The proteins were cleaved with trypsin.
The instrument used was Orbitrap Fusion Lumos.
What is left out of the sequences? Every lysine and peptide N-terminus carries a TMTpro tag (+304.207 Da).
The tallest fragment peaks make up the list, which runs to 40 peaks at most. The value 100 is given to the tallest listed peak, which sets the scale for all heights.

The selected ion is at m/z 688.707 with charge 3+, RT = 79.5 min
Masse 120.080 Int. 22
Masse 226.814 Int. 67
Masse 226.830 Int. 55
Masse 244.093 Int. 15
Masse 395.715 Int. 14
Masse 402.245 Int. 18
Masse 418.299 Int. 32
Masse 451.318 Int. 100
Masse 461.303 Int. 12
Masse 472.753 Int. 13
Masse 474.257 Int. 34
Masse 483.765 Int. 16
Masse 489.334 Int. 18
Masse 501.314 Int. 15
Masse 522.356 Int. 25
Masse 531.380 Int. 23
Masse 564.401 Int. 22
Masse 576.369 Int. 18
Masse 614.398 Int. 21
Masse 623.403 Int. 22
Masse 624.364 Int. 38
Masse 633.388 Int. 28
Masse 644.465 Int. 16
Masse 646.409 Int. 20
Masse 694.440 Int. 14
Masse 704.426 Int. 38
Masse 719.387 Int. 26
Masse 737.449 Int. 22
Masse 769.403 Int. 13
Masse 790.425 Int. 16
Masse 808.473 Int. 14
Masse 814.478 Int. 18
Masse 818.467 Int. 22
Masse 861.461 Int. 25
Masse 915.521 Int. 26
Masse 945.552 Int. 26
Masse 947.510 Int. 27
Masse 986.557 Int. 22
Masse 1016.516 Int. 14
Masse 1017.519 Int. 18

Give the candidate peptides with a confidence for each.
LASGANEMATAELVLNR
Estimated confidence: 99%
Could also be: none

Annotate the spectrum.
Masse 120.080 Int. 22 [unassigned]
Masse 226.814 Int. 67 [unassigned]
Masse 226.830 Int. 55 [unassigned]
Masse 244.093 Int. 15 [unassigned]
Masse 395.715 Int. 14 [unassigned]
Masse 402.245 Int. 18 [y3+]
Masse 418.299 Int. 32 [b1+]
Masse 451.318 Int. 100 [unassigned]
Masse 461.303 Int. 12 [unassigned]
Masse 472.753 Int. 13 [unassigned]
Masse 474.257 Int. 34 [unassigned]
Masse 483.765 Int. 16 [unassigned]
Masse 489.334 Int. 18 [b2+]
Masse 501.314 Int. 15 [y4+]
Masse 522.356 Int. 25 [unassigned]
Masse 531.380 Int. 23 [unassigned]
Masse 564.401 Int. 22 [unassigned]
Masse 576.369 Int. 18 [b3+]
Masse 614.398 Int. 21 [y5+]
Masse 623.403 Int. 22 [unassigned]
Masse 624.364 Int. 38 [unassigned]
Masse 633.388 Int. 28 [b4+]
Masse 644.465 Int. 16 [unassigned]
Masse 646.409 Int. 20 [unassigned]
Masse 694.440 Int. 14 [unassigned]
Masse 704.426 Int. 38 [b5+]
Masse 719.387 Int. 26 [unassigned]
Masse 737.449 Int. 22 [unassigned]
Masse 769.403 Int. 13 [unassigned]
Masse 790.425 Int. 16 [unassigned]
Masse 808.473 Int. 14 [unassigned]
Masse 814.478 Int. 18 [y7+]
Masse 818.467 Int. 22 [b6+]
Masse 861.461 Int. 25 [unassigned]
Masse 915.521 Int. 26 [y8+]
Masse 945.552 Int. 26 [unassigned]
Masse 947.510 Int. 27 [b7+]
Masse 986.557 Int. 22 [y9+]
Masse 1016.516 Int. 14 [unassigned]
Masse 1017.519 Int. 18 [unassigned]
Likely also present: EGIDAATFDFATAK/3 at m/z 689.04, with y1+ (451.318); y2+ (522.356); y3+ (623.403); y4+ (694.440); b4+ (719.387); b5+ (790.425); b6+ (861.461)